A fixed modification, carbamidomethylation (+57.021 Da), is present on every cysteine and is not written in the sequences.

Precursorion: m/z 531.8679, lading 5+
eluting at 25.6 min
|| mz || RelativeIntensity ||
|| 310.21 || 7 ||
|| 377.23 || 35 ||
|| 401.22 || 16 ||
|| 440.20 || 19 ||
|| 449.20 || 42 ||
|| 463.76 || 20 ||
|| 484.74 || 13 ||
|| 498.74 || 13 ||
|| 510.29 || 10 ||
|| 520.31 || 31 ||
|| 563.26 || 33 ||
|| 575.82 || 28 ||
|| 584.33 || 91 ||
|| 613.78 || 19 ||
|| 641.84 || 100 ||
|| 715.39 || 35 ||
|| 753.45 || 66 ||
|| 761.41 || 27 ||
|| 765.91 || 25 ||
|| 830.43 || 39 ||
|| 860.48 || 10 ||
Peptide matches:
1) HSGRPGGM[+15.9949]TVETFDQLQQRIPER (0.90)
Modified residues: oxidation on M8
Molecular formula: C111H179N37O37S
Calculated monoisotopic mass: 2654.2983 Da
Precursor error: +1.8 ppm
Matched intensity: 75%
Protein match: Large ribosomal subunit protein uL13c (RPL13, Q9SYL9)
Species: Arabidopsis thaliana
Observed mass: 2654.303 Da
Stretches of unproven order: H1-T9, Q17-I20, P21-R23
Peaks accounted for: 401.22 (y(3) +PER) | 463.76 (y(7)(2+)) | 520.31 (y(8)(2+) +L) | 584.33 (y(9)(2+) +Q) | 641.84 (y(10)(2+) +D) | 715.39 (y(11)(2+) +F) | 765.91 (y(12)(2+) +T) | 830.43 (y(13)(2+) +E) | 449.20 (b(9)(2+)) | 498.74 (b(10)(2+) +V) | 563.26 (b(11)(2+) +E) | 613.78 (b(12)(2+) +T) | 575.82 (y(9)-NH3(2+)) | 440.20 (b(9)-H2O(2+))

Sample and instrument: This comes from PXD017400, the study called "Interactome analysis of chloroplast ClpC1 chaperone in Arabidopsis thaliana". The sample was sourced from Arabidopsis thaliana. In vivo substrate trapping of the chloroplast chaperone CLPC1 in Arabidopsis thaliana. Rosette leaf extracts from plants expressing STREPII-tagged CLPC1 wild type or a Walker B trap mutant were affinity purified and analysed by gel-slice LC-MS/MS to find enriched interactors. Experimental condition: material: rosette leaf, StrepTactin affinity eluate. Protease: trypsin. The mass spectrometer used for acquisition was Q Exactive.